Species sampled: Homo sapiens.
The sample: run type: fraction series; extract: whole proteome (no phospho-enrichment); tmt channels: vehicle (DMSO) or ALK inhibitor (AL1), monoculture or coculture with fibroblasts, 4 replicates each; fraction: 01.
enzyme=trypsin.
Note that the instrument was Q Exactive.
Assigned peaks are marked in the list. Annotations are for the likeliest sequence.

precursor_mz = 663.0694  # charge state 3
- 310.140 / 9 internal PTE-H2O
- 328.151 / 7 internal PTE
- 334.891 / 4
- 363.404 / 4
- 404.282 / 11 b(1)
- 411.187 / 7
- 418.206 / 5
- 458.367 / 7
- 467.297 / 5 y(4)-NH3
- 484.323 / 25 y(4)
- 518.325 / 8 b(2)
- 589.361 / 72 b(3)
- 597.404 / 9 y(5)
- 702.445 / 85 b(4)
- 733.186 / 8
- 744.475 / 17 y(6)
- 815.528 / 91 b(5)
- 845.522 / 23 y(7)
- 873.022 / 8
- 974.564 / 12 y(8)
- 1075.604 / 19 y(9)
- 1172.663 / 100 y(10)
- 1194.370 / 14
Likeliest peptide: (tmtpro)-VNALLPTETFIPVIR
Confidence: 99%
Calculated mass: 1986.1838 Da
Precursor error: +1.3 ppm
Backbone bonds with an ion: 11 of 14
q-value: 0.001
Precursor neutral mass: 1986.186 Da
Residues whose order the peaks leave open: P12-R15